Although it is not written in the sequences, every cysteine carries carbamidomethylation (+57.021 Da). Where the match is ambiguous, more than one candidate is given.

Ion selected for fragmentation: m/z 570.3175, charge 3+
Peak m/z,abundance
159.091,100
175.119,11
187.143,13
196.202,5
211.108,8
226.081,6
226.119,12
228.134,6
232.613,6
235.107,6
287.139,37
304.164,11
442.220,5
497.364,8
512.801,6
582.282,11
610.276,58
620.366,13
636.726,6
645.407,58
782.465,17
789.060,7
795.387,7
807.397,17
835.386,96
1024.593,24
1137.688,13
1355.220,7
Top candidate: INNETILEHPFILR
Match confidence: 90%
Chemical formula: C78H125N21O22
Monoisotopic mass: 1707.9308 Da
Backbone bonds with an ion: 6 of 13
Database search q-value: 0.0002
Taxon: Caenorhabditis elegans
Fragment assignments:
175.119: y1
211.108: b2-NH3
228.134: b2
512.801: y8++
645.407: y5
782.465: y6
1024.593: y8
1137.688: y9

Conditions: The biological source of the sample is Caenorhabditis elegans. Sample conditions: material: whole worm lysate, RNA bait pulldown; time: gravid adult; medium: NGM plates with E. coli HB101. The protease here was trypsin. Spectrometer: Q Exactive. Fragments with a clear isotope pattern were recalculated as singly charged ions.